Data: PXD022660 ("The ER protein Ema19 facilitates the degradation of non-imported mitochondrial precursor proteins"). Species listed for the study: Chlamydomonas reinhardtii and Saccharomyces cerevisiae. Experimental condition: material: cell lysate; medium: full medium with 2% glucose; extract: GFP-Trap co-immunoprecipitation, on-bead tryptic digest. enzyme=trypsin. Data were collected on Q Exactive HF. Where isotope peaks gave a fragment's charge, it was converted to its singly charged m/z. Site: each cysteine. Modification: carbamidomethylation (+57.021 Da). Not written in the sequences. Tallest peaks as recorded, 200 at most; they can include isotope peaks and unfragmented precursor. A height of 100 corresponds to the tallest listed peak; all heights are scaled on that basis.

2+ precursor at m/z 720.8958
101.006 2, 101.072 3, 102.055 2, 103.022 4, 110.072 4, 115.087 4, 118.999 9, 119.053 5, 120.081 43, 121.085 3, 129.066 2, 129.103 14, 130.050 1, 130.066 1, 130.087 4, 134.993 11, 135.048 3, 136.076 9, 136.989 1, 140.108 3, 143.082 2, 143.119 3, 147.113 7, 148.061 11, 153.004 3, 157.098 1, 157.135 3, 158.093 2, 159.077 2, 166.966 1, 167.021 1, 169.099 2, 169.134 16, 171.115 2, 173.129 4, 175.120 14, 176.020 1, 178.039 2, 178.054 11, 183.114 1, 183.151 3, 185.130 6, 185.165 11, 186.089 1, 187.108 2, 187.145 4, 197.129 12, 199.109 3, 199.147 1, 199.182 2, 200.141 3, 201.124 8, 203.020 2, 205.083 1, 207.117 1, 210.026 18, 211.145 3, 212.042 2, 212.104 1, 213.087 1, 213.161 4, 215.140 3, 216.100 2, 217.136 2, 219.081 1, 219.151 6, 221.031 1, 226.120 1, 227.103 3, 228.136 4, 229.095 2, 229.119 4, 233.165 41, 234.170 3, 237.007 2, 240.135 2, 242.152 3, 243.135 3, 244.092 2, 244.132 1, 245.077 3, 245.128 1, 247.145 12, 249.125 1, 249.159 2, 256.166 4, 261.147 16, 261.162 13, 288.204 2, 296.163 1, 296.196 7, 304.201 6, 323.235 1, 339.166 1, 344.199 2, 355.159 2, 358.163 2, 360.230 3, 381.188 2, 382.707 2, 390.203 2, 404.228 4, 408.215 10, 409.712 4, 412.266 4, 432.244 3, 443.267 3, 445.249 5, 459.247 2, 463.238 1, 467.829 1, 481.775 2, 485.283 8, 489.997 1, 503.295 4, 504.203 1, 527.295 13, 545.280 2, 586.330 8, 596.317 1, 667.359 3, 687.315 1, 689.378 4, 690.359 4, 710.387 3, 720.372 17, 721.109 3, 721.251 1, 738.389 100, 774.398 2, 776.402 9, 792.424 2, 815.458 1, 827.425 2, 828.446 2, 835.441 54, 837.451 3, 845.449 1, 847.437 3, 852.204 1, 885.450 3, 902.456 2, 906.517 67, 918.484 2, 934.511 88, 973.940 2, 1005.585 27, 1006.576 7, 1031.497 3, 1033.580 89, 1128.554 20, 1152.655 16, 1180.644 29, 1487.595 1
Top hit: AAIRDPNPVVFLE
Estimated confidence: very strong, 99%
Modified residues: none
Precursor error: -0.2 ppm
Explained intensity: 64%
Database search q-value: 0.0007
Termini: one end was not made by the enzyme
Order not shown by the fragments: P6-N7
Fragment assignments: 738.39 b7 | 1033.58 b10 | 934.51 b9 | 906.52 a9 | 835.44 b8 | 120.08 immonium F | 233.17 internal FL-CO | 1180.64 b11 | 1005.59 a10 | 261.15 y2 | 169.13 internal PV-CO | 1152.66 a11 | 261.16 internal FL | 527.30 b5 | 197.13 internal PV | 247.15 internal VF | 148.06 y1 | 408.22 y3 | 296.20 internal PVV | 219.15 internal VF-CO | 185.13 internal AI | 115.09 a2 | 412.27 b4 | 256.17 b3 | 409.71 b8-NH3 2+ | 243.14 y2-H2O | 157.14 internal AI-CO | 360.23 internal VFL | 234.17 internal FL-CO 13C | 443.27 internal PVVF | 121.09 immonium F 13C | 390.20 y3-H2O | 459.25 b9-NH3 2+ | 143.08 b2 | 102.06 immonium E | 212.10 internal PN | 213.09 internal DP | 130.05 y1-H2O